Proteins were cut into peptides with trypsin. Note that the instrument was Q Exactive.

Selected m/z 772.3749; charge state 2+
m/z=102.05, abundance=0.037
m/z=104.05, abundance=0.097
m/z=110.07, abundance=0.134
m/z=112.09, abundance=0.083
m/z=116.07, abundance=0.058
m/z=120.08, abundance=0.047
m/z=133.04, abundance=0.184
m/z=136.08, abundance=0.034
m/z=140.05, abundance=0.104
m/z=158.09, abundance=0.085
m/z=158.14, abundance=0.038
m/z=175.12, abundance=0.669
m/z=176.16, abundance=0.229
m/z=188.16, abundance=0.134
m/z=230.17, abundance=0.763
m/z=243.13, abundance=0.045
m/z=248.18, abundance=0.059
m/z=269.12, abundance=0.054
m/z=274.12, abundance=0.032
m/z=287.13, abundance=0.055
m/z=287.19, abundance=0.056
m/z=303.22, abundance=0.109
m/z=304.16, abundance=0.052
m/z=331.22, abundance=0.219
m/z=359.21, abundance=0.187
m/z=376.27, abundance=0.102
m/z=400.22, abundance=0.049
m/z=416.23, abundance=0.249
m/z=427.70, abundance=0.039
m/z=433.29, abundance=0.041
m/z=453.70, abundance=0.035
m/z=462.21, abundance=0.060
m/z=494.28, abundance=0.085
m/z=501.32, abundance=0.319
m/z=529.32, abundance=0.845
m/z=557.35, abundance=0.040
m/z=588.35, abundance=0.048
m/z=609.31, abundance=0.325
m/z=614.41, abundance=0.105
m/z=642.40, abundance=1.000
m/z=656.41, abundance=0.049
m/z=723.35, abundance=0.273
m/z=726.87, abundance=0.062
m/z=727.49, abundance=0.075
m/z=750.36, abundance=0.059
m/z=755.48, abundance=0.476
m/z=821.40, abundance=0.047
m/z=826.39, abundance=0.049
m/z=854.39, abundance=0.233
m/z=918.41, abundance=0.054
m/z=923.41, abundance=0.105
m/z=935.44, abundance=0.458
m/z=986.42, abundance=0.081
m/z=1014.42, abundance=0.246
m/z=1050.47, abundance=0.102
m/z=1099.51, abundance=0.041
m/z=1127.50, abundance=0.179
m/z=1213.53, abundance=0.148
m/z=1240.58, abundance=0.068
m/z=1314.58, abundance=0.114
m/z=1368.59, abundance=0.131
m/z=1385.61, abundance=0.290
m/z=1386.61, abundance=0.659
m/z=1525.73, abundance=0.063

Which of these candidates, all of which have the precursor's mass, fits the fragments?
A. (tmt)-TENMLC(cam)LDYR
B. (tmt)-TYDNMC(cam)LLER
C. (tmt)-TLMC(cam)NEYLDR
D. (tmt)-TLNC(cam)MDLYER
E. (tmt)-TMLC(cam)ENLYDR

(tmt)-TYDNMC(cam)LLER (B). How many b and y ions match? 3 for A, 14 for B, 3 for C, 6 for D and 3 for E.

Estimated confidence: confident
Peak assignments: E immonium 102.05 | M immonium 104.05 | R-NH3 immonium 112.09 | C(cam) immonium 133.04 | Y immonium 136.08 | y(1)-NH3 158.09 | y(1) 175.12 | tag ion 230.17 | y(2)-NH3 287.13 | a(1) 303.22 | y(2) 304.16 | b(1) 331.22 | y(3)-NH3 400.22 | b(2) 494.28 | b(3) 609.31 | b(4) 723.35 | y(6) 821.40 | a(5) 826.39 | b(5) 854.39 | y(7)-NH3 918.41 | y(7) 935.44 | a(6) 986.42 | b(6) 1014.42 | y(8) 1050.47 | a(7) 1099.51 | b(7) 1127.50 | y(9) 1213.53 | b(8) 1240.58